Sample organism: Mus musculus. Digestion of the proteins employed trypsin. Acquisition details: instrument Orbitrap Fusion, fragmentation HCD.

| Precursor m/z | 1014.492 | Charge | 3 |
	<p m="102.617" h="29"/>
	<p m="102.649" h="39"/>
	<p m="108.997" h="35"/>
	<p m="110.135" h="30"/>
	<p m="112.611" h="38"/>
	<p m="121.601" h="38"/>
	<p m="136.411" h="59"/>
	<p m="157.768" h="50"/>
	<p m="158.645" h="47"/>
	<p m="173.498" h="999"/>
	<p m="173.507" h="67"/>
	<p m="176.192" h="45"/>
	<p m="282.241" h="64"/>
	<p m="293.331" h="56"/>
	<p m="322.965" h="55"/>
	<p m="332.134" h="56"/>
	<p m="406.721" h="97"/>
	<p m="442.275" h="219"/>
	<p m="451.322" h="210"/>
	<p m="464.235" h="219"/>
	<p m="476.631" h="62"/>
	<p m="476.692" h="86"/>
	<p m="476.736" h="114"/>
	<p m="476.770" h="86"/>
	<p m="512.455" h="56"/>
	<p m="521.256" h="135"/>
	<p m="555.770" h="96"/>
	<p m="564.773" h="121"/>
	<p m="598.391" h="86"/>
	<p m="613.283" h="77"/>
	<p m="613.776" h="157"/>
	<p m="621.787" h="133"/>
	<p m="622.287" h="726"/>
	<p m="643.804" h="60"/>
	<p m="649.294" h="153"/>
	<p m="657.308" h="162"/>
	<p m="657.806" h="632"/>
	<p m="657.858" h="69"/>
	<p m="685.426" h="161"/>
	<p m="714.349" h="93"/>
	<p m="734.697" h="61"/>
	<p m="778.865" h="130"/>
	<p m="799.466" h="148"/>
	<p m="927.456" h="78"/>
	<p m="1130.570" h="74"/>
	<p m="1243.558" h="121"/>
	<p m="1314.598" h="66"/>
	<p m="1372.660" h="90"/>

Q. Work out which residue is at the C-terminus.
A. Lysine (K).

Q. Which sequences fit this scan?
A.
* [TMTpro]-HQNQDNSDAIELNQDSENSFK[TMTpro]	near certain, 99%

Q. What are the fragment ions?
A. 451.322 is y1; 598.391 is y2; 685.426 is y3; 799.466 is y4; 1130.570 is y7; 1372.660 is y9; 442.275 is b1; 406.721 is b4 2+; 927.456 is b5; 464.235 is b5 2+; 521.256 is b6 2+; 564.773 is b7 2+; 1243.558 is b8; 622.287 is b8 2+; 1314.598 is b9; 657.806 is b9 2+; 714.349 is b10 2+; 778.865 is b11 2+; 555.770 is b7-H2O 2+; 613.283 is b8-H2O 2+; 613.776 is b8-NH3 2+; 649.294 is b9-NH3 2+

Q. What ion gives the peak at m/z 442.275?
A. m/z 442.275: b1, the first residue (H), charge 1+.